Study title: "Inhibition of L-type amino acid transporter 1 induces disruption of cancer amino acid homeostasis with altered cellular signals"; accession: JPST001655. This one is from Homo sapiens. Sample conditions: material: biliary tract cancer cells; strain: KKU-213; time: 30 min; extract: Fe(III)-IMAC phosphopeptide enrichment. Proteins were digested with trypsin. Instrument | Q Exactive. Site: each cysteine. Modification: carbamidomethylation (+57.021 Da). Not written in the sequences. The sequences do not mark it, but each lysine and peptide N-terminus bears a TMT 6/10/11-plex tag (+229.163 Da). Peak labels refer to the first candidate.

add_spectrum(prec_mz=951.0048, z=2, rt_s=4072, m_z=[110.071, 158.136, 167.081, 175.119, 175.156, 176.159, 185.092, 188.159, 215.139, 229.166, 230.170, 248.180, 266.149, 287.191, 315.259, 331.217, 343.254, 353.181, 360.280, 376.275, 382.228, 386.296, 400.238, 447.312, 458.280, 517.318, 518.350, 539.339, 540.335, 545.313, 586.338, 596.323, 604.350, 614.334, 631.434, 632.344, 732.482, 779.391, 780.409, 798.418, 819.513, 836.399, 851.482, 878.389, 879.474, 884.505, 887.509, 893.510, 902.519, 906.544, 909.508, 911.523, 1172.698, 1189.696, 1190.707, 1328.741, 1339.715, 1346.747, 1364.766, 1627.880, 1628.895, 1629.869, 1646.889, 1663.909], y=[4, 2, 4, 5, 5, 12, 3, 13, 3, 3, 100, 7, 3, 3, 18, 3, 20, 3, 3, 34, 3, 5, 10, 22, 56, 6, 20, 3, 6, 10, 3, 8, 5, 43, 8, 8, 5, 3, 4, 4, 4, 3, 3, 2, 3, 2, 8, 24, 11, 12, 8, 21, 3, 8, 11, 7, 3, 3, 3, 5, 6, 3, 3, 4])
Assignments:
| m/z | ion |
|---|---|
| 167.08 | internal PS-18 |
| 185.09 | internal PS |
| 215.14 | internal TL |
| 230.17 | cleaved tag |
| 315.26 | a1 |
| 343.25 | b1 |
| 376.28 | y1 |
| 447.31 | y2 |
| 458.28 | b2 |
| 517.32 | a3 |
| 518.35 | y3 |
| 545.31 | b3 |
| 614.33 | b4-98 |
| 631.43 | y4 |
| 732.48 | y5 |
| 798.42 | b6-98 |
| 819.51 | y6 |
| 878.39 | b6-18 |
| 906.54 | y7 |
| 1189.70 | y10 |
| 1190.71 | y10+i |
What it could be:
* LDSS[+79.9663]PSVSSTLAAK: 0.90
* LDSSPS[+79.9663]VSSTLAAK: 0.10
The doubt is over which residue is modified.
Elemental formula: C73[13C]8H140N17[15N]2O30P; Mass error: -0.5 ppm; Matched intensity: 62%; Bond coverage: 11 of 13